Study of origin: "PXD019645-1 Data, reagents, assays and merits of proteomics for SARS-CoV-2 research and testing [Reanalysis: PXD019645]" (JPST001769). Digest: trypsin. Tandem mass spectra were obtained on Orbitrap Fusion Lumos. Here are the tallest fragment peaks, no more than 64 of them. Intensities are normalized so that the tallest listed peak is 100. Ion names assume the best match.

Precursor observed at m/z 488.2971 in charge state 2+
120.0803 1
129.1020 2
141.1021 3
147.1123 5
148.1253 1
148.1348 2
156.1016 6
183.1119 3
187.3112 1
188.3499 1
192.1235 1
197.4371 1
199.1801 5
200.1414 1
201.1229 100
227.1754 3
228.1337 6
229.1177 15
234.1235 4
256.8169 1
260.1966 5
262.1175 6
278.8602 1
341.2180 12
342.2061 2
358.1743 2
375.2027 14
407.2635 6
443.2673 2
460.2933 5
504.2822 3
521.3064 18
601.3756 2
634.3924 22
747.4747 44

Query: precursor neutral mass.
From (m/z − 1.00728) × 2 we get 974.580 Da.

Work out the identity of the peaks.
ion	m/z
imm(F)	120.08
y1-H2O+	129.10
y1+	147.11
internal IL-CO	199.18
a2+	201.12
internal IL	227.18
internal IN	228.13
b2+	229.12
internal NF-CO	234.12
y2+	260.20
internal NF	262.12
internal LIN	341.22
internal INF	375.20
y3+	407.26
y4-NH3+	504.28
y4+	521.31
y5+	634.39
y6+	747.47

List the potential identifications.
DILINFLK, probability 98%

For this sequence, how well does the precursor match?
The m/z should be 488.2973 in theory, so the error is -0.4 ppm.

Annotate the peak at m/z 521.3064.
At m/z 521.3064: y4+, corresponding to the last 4 residues (NFLK), charge 1+.